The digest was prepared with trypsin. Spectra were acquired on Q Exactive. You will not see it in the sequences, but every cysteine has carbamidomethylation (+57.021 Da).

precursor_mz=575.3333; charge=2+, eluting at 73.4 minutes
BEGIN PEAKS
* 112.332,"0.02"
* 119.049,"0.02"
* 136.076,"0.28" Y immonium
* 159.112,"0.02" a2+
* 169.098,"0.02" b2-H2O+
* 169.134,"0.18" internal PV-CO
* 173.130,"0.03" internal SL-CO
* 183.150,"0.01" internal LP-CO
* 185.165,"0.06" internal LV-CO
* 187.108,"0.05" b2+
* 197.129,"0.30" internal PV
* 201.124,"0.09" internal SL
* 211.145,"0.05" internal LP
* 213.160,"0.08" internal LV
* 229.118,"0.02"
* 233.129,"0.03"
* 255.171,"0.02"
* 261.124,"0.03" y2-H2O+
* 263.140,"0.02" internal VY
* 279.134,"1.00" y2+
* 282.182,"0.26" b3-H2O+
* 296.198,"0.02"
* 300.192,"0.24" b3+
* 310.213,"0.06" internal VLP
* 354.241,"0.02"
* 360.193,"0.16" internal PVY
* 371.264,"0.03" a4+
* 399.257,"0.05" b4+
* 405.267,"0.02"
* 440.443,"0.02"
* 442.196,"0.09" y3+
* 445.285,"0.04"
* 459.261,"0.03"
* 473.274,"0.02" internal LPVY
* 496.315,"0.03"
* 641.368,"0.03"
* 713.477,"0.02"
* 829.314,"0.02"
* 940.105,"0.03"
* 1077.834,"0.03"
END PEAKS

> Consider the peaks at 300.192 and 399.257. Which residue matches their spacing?
Difference 99.065, in line with valine (V) (residue mass 99.068).

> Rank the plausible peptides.
VSLVLPVYPY
Probability correct: 99%

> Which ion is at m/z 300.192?
Ion b3+ is the peak at m/z 300.192: the first 3 residues (VSL), charge 1+.